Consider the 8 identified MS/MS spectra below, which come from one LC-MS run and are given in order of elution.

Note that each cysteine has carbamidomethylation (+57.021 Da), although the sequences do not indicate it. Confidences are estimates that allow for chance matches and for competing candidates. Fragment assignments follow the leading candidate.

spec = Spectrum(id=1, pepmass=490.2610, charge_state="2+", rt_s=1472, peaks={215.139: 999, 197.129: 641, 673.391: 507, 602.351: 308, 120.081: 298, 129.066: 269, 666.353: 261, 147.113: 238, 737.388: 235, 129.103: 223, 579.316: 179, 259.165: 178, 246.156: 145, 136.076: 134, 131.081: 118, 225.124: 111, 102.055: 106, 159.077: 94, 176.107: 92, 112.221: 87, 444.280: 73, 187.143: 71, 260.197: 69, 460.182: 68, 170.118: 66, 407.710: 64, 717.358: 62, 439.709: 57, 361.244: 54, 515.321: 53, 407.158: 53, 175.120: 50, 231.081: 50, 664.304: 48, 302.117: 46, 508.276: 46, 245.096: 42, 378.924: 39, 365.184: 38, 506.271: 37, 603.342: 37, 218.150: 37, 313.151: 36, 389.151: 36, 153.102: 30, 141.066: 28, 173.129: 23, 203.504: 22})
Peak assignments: y1 +K (147.113) | y2 +I (260.197) | y3 +T (361.244) | y4 +M[Oxidation] (508.276) | y5 +A (579.316) | y6 +S (666.353) | y7 +A (737.388) | y1-H2O (129.103) | y4-CH4SO (444.280) | y5-CH4SO (515.321) | y6-CH4SO (602.351) | y7-CH4SO (673.391) | b2-H2O (225.124) | a1 (102.055) | a2 (215.139) | int. SAM[Oxidation]T (407.158)
Best match: EIASAM[Oxidation]TIK
Reliability: 0.99
Modifications: oxidation on M6 | Chemical formula: C41H74N10O15S | Precursor mass error: +1.9 ppm

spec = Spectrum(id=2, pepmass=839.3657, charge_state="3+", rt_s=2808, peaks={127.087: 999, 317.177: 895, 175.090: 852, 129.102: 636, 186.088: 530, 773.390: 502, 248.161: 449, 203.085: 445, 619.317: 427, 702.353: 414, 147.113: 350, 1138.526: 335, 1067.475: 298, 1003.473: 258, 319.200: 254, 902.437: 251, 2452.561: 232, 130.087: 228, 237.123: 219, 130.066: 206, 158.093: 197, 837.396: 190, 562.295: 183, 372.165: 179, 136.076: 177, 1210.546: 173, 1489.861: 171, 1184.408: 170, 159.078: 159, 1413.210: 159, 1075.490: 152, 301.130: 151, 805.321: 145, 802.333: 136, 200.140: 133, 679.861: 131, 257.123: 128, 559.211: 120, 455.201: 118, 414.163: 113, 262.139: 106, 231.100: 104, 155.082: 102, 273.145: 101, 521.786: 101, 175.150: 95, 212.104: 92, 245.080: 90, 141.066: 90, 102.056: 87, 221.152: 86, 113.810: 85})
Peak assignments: y1 +K (147.113) | y2 +T (248.161) | y3 +A (319.200) | y5 +GW (562.295) | y6 +G (619.317) | y8 +AM[Oxidation] (837.396) | y10 +TE (1067.475) | y11 +A (1138.526) | b2 +AM (203.085) | y1-H2O (129.102) | y1-NH3 (130.087) | y5-NH3²⁺ (273.145) | y7-CH4SO (702.353) | y9-CH4SO (902.437) | b6-H2O (559.211) | a2 (175.090) | int. ANA (257.123) | int. GGW (301.130) | int. WNA (372.165) | imm(E) (102.056)
Best match: AMTGTDGSTWNANAATEAM[Oxidation]GGWATK
Reliability: 0.90
Modifications: oxidation on M19 | Chemical formula: C104H158N30O39S2 | Precursor mass error: +0.4 ppm

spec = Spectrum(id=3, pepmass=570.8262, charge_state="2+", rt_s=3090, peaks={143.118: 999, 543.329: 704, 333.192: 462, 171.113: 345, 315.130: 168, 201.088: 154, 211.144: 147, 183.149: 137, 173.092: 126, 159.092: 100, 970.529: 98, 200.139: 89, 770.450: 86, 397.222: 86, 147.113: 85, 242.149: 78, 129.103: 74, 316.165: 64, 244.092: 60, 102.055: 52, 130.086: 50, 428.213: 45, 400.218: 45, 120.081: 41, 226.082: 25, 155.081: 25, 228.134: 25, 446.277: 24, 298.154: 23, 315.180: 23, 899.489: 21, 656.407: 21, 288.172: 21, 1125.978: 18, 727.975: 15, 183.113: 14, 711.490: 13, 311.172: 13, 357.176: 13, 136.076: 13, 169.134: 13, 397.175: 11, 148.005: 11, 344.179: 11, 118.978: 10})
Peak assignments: y1 +K (147.113) | y2 +W (333.192) | y3 +I (446.277) | y4 +P (543.329) | y5 +I (656.407) | y6 +N (770.450) | y7 +E (899.489) | y8 +A (970.529) | b2 +GI (171.113) | b3 +A (242.149) | y1-H2O (129.103) | y1-NH3 (130.086) | y2-H2O (315.180) | y2-NH3 (316.165) | a2 (143.118) | int. AE-CO (173.092) | int. IP-CO (183.149) | int. NI-CO (200.139) | int. AE (201.088) | int. IP (211.144) | int. EN-H2O (226.082) | int. NI (228.134) | int. EN (244.092) | int. AEN (315.130) | int. ENI (357.176) | int. PIW (397.222) | int. IAEN (428.213) | imm(E) (102.055) | imm(W) (159.092)
Best match: GIAENIPIWK
Reliability: 0.99
Modifications: none | Chemical formula: C54H85N13O14 | Precursor mass error: +3.5 ppm

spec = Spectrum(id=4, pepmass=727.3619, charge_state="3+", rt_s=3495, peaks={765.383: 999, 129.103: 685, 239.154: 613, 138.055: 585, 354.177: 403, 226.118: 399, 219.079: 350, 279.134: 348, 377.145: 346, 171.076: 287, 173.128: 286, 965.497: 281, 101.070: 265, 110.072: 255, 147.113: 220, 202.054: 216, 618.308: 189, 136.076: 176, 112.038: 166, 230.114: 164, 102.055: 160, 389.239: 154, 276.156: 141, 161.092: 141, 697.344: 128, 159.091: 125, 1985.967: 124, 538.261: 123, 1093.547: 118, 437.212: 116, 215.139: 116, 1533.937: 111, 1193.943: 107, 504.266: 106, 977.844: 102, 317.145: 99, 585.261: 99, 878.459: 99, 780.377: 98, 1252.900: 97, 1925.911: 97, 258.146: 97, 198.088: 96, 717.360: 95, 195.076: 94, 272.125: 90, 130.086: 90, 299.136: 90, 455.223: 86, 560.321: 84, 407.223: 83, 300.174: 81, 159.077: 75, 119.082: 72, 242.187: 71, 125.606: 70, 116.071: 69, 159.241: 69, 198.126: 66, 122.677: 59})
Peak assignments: y1 +K (147.113) | y2 +E (276.156) | y3 +L (389.239) | y4 +D (504.266) | y5 +N (618.308) | y6 +F (765.383) | y7 +I (878.459) | y8 +S (965.497) | y9 +Q (1093.547) | y1-H2O (129.103) | y1-NH3 (130.086) | y2-H2O (258.146) | b2-H2O (171.076) | b3-H2O (272.125) | a2 (161.092) | int. TQS-H2O (299.136) | int. TQS (317.145) | int. PQQ (354.177) | int. FND (377.145) | int. TPQQ (455.223) | imm(Q) (101.070) | imm(E) (102.055)
Best match: TSTPQQTEITQSIFNDLEK
Reliability: 0.99
Modifications: none | Chemical formula: C93H150N24O36 | Precursor mass error: -0.3 ppm

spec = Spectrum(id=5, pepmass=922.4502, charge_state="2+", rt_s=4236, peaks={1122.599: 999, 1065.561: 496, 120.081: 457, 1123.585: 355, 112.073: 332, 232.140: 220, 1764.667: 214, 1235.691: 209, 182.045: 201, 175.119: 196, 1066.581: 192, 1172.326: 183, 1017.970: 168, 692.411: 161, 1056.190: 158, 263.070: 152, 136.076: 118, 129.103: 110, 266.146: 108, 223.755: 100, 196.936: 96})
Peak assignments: y1 +R (175.119) | y2 +G (232.140) | y6 (692.411) | y9 +PFE (1065.561) | y10 +G (1122.599) | y11 +L (1235.691) | b2 +DM[Oxidation] (263.070) | imm(F) (120.081) | imm(Y) (136.076)
Best match: DM[Oxidation]TGSTLGPFEAYLIGR
Reliability: 0.90
Modifications: oxidation on M2 | Chemical formula: C81H126N20O27S | Precursor mass error: +2.0 ppm

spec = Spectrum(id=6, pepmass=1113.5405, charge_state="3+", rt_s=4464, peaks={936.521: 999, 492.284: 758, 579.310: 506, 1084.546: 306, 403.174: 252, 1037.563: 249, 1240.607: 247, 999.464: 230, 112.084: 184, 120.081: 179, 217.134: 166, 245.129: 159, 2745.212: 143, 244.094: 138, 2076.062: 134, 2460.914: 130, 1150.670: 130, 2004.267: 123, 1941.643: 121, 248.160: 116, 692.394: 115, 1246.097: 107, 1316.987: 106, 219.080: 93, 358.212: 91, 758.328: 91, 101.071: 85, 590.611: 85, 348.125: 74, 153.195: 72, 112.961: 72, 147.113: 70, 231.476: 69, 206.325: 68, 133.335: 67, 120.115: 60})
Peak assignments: y1 +K (147.113) | y2 +T (248.160) | y4 +PF (492.284) | y5 +S (579.310) | y6 +L (692.394) | y8 +PF (936.521) | y9 +T (1037.563) | y10 +L (1150.670) | b3 +DMR (403.174) | b7 (758.328) | b9 +LQ (999.464) | b11 +IQ (1240.607) | a2 (219.080) | int. PF-CO (217.134) | int. NE (244.094) | int. PF (245.129) | int. PFL (358.212) | imm(Q) (101.071) | imm(F) (120.081)
Best match: DMRPSGNLQIQNEQDADEFLTPFLSPFTK
Reliability: 0.90
Modifications: none | Chemical formula: C147H224N38O49S | Precursor mass error: +2.1 ppm

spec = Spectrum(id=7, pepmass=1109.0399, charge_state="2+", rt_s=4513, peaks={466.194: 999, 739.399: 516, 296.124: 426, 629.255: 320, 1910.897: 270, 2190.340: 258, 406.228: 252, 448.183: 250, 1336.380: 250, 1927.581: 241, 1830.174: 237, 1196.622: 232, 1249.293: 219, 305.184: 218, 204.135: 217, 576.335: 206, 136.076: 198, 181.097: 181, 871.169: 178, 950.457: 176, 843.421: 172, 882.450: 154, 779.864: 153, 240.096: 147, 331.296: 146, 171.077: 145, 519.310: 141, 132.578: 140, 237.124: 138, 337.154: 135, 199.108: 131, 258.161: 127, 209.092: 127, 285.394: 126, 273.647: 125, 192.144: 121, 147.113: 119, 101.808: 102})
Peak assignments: y1 +K (147.113) | y2 +G (204.135) | y3 +T (305.184) | y4 +T (406.228) | y5 +L (519.310) | y6 +G (576.335) | y7 +Y (739.399) | y11 (1196.622) | b2-H2O (209.092) | b3-H2O (296.124) | a2 (199.108) | imm(Y) (136.076)
Best match: EPSSTYAADVWGTLYGLTTGK
Reliability: 0.90
Modifications: none | Chemical formula: C100H149N23O34 | Precursor mass error: +0.7 ppm

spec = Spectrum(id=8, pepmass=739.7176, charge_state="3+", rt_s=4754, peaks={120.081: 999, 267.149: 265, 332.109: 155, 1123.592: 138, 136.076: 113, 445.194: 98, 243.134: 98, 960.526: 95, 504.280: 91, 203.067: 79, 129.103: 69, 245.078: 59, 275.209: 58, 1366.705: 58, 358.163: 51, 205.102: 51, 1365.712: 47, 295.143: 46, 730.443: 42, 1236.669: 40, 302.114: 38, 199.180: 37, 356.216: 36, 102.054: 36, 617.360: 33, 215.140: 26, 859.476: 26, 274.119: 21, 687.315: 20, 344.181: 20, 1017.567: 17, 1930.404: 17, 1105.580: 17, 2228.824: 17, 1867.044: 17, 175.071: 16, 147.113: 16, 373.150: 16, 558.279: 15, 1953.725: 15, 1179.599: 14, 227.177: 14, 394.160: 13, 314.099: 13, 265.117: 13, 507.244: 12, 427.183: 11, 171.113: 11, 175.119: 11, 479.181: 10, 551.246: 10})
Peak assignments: y1 +K (147.113) | y2 +K (275.209) | y4 +ND (504.280) | y5 +I (617.360) | y6 +L (730.443) | y7 +E (859.476) | y8 +T (960.526) | y9 +Y (1123.592) | y10 +I (1236.669) | y11 +E (1365.712) | b2 +FF (295.143) | y1-H2O (129.103) | y9-H2O (1105.580) | a2 (267.149) | int. SD-CO (175.071) | int. LI-CO (199.180) | int. SD (203.067) | int. EL-CO (215.140) | int. LI (227.177) | int. EL (243.134) | int. DE (245.078) | int. YT (265.117) | int. SDE-H2O (314.099) | int. SDE (332.109) | int. TEL (344.181) | int. ELI (356.216) | int. YTE (394.160) | int. SDEL (445.194) | int. EIYT (507.244) | imm(E) (102.054) | imm(F) (120.081) | imm(Y) (136.076) | y11 isotope (1366.705)
Best match: FFSDELIEIYTELINDKK
Reliability: 0.99
Modifications: none | Chemical formula: C103H157N21O33 | Precursor mass error: +2.6 ppm

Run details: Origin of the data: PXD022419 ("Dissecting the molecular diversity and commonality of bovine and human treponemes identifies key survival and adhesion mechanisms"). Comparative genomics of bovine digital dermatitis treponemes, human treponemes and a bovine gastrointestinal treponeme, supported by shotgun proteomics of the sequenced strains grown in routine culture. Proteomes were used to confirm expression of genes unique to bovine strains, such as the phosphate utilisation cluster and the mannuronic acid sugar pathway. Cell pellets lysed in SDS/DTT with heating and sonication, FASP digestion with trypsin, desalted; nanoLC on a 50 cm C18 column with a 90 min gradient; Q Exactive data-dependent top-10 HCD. Conditions of this sample: organism: Treponema pedis; material: cell pellet. Enzymatic digestion was performed using trypsin. What were the spectra measured on? Q Exactive.